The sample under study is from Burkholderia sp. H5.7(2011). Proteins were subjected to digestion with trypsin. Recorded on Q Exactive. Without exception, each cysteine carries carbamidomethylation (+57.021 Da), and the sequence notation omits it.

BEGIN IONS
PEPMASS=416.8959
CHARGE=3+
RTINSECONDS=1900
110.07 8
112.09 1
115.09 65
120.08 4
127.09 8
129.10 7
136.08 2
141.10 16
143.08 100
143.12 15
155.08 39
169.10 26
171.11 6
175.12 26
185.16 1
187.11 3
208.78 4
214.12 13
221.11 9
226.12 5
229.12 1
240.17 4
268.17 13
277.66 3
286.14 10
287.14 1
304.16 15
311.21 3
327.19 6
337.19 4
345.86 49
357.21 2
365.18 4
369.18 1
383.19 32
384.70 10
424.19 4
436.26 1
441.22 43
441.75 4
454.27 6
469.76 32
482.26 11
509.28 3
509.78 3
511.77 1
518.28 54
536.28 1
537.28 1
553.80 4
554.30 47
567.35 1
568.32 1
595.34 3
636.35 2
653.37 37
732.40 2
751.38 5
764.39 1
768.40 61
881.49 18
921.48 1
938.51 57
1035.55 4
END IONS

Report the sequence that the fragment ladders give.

Precursor at m/z 416.8959 and 3+, hence neutral mass 1247.666 Da.

y-ion ladder, read starting at the C-terminus, from H2O plus a proton (19.018):
y1 175.12: +156.10 = R
y2 304.16: +129.04 = E
y3 441.22: +137.06 = H
y4 554.30: +113.08 = L/I
y5 653.37: +99.07 = V
y6 768.40: +115.03 = D
y7 881.49: +113.09 = L/I
y8 938.51: +57.02 = G
y9 1035.55: +97.04 = P
Taking the last y ion from MH+ leaves 213.12 = perhaps G + R, or N + V (order unknown)

b ions read from the N-terminal end; the starting point is a proton (1.007):
b2 143.08: +142.07 = tentatively A + A
b3 214.12: +71.04 = A

So far the sequence reads [gap 142.07]APGLDVLHER, with masses in place of the unread parts. Each L may be isoleucine.

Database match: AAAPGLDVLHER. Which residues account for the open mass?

142.07: AA, 142.074 by calculation
Whole peptide: calculated 1247.662 Da, measured 1247.666.

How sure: secure, 99%
Explained peaks:
ion	m/z
b2	143.08
a2	115.09
y6	768.40
y8	938.51
y9 2+	518.28
y9 3+	345.86
y4	554.30
y3	441.22
internal PG	155.08
y5	653.37
internal PGLD	383.19
y8 2+	469.76
y1	175.12
internal AP	169.10
y7	881.49
internal AP-CO	141.10
y2	304.16
internal GL-CO	143.12
b3	214.12
internal PGL	268.17
internal PGLDV	482.26
y6 2+	384.70
internal GLD	286.14
y3 2+	221.11
imm H	110.07
internal PG-CO	127.09
internal GL	171.11
y5 2+	327.19
y6-NH3	751.38
internal APG	226.12
y3-NH3	424.19
y10 2+	553.80
y9	1035.55
y4 2+	277.66
internal PGLDVL	595.34
y9-H2O 2+ iso1	509.78
y9-H2O 2+	509.28
y5-NH3	636.35
y4-NH3	537.28
imm R-NH3	112.09
y8-NH3	921.48
internal LD	229.12
y2-NH3	287.14